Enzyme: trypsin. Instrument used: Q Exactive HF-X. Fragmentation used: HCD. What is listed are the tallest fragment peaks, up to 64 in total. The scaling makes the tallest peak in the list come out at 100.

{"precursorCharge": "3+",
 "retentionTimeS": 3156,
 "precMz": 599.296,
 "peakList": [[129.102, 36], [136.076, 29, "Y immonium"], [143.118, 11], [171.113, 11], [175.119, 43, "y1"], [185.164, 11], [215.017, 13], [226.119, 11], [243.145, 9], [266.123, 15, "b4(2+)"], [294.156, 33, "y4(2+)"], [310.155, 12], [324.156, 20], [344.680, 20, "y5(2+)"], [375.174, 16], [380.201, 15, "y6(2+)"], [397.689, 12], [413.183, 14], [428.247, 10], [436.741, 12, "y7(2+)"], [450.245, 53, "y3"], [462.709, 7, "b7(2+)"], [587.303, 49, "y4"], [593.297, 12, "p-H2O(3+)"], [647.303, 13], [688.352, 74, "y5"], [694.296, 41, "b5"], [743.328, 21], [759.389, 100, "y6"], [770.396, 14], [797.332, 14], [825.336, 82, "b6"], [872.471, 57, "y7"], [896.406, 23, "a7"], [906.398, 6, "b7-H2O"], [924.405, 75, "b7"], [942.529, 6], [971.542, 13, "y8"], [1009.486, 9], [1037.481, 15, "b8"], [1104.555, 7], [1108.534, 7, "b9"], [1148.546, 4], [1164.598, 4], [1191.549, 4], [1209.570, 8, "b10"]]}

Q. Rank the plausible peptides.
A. QMRDYMVLATHFQR - 99%

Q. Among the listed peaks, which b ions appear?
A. b4, b5, b6, b7, b8, b9 and b10.

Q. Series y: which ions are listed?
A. y1, y3, y4, y5, y6, y7 and y8.